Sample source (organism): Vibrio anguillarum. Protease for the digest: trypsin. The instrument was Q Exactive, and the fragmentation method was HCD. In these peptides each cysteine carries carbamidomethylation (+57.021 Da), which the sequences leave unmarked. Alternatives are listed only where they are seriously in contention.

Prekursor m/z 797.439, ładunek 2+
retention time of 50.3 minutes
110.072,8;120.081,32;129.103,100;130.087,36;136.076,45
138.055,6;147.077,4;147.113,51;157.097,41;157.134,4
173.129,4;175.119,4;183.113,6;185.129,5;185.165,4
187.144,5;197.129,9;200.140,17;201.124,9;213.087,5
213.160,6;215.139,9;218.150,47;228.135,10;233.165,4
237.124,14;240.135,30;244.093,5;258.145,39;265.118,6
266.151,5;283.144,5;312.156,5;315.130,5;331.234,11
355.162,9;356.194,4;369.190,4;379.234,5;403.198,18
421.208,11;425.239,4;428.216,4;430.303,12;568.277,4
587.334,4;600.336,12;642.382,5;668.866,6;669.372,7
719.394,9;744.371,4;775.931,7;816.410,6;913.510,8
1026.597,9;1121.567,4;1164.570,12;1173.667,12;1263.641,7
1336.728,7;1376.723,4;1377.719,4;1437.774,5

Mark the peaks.
147.113 (y1+); 218.150 (y2+); 331.234 (y3+); 430.303 (y4+); 642.382 (y6+); 913.510 (y8+); 1026.597 (y9+); 1173.667 (y10+); 587.334 (y10++); 1336.728 (y11+); 668.866 (y11++); 1437.774 (y12+); 719.394 (y12++); 157.097 (b1+); 258.145 (b2+); 421.208 (b3+); 568.277 (b4+); 1164.570 (b9+); 1263.641 (b10+); 1376.723 (b11+); 130.087 (y1-NH3+); 200.140 (y2-H2O+); 201.124 (y2-NH3+); 240.135 (b2-H2O+); 403.198 (b3-H2O+); 129.103 (a1+); 157.134 (internal LA-CO); 185.129 (internal LA); 185.165 (internal VL-CO); 213.087 (internal PD); 213.160 (internal VL); 237.124 (internal TY-CO); 265.118 (internal TY); 312.156 (internal PDV); 369.190 (internal DRP); 425.239 (internal PDVL); 120.081 (immonium F); 136.076 (immonium Y); 669.372 (y11++ 13C); 1377.719 (b11+ 13C)

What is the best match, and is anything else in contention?
[+43.0058]-ITYFLDRPDVLAK [probable]

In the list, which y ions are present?
y1, y2, y3, y4, y6, y8, y9, y10, y11 and y12.

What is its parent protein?
Aminopeptidase N (EAY07_11180, A0AAW4AYD5), residues 127 to 139 (other genes whose proteins hold it: 4).

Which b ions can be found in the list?
b1, b2, b3, b4, b9, b10 and b11.